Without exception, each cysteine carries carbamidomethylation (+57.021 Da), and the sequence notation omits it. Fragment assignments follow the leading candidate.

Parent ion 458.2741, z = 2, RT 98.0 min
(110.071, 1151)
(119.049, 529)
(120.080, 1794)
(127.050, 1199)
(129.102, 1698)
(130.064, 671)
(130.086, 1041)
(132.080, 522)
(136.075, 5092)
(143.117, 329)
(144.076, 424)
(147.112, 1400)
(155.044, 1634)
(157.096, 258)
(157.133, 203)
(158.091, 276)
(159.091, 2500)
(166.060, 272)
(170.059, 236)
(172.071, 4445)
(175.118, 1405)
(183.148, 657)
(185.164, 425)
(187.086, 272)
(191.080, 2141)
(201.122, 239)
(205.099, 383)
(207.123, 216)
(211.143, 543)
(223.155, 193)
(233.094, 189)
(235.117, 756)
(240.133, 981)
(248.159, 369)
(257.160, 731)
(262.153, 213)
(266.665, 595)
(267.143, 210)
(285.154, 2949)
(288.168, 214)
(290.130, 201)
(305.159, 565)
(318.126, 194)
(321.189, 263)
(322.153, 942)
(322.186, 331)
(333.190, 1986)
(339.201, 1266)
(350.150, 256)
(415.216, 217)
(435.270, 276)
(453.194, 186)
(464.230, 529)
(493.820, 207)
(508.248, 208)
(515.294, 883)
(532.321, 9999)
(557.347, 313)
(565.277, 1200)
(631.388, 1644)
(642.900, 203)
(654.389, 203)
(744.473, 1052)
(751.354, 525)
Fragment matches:
175.118 y1 +R
322.186 y2 +F
435.270 y3 +L
532.321 y4 +P
266.665 y4++
631.388 y5 +V
744.473 y6 +L
172.071 b2 +GN
285.154 b3 +L
158.091 y1-NH3
305.159 y2-NH3
515.294 y4-NH3
155.044 b2-NH3
267.143 b3-H2O
144.076 a2
257.160 a3
183.148 int(PL-CO)
211.143 int(PL)
120.080 F immonium
Proposed sequence: GNLVPLFR
P(correct): 99%
PTMs: none
Mass error: -0.2 ppm
Matched intensity: 48%
Bonds covered: 6 of 7
Order not fixed by the main ion series: G1-N2

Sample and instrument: The sample: organism: Arabidopsis thaliana; strain: Col-0; material: purified chloroplasts from rosette leaves; time: about 9 weeks after sowing; medium: potting mix, short day (10 h light); extract: PreOmics iST lysis, S-trap tryptic digest. The digestion used trypsin. Note that the data were acquired on Q Exactive HF with HCD fragmentation.